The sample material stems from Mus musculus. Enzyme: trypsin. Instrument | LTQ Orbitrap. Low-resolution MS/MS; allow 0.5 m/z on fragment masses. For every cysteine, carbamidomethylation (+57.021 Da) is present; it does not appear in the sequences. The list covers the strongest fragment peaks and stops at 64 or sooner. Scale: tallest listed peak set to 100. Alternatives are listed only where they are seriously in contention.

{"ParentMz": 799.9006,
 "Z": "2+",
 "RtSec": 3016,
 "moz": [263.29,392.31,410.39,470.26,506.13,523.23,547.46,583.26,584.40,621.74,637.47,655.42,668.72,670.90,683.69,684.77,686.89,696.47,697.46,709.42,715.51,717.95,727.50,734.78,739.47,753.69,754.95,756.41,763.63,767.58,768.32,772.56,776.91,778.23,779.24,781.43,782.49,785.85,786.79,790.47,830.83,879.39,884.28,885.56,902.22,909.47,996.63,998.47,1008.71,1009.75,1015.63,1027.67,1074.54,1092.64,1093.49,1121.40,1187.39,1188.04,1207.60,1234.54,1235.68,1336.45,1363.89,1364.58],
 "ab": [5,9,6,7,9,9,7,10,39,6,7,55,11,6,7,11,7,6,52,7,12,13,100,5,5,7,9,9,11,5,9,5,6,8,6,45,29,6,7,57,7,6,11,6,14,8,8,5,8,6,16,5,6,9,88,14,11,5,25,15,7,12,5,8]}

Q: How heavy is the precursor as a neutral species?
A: With 1.00728 as the proton mass, (m/z − 1.00728) × 2 = 1597.787 Da.

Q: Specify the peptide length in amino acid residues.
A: Peptide length = 13 residues.

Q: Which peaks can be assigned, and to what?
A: 470.26 y3+ +CER(+6), 584.40 y4+ +N, 697.46 y5+ +L, 909.47 y7+ +LV, 996.63 y8+ +S, 1093.49 y9+ +P, 547.46 y9++, 1207.60 y10+ +N, 1336.45 y11+ +E, 668.72 y11++, 263.29 b2+ +YV, 392.31 b3+ +E, 506.13 b4+ +N, 902.22 b8+, 1015.63 b9+ +L, 778.23 y6-H2O+, 884.28 b8-H2O+, 885.56 b8-NH3+, 998.47 b9-NH3+, 790.47 precursor-H2O++

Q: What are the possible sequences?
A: YVENPSLVLNCER(+6)
Confidence: near certain, 99%
Other contenders: none

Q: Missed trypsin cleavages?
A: No missed sites.

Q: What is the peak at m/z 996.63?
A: m/z 996.63: y8+, the last 8 residues (SLVLNCER), charge 1+.

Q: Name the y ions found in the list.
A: y3, y4, y5, y7, y8, y9, y10 and y11.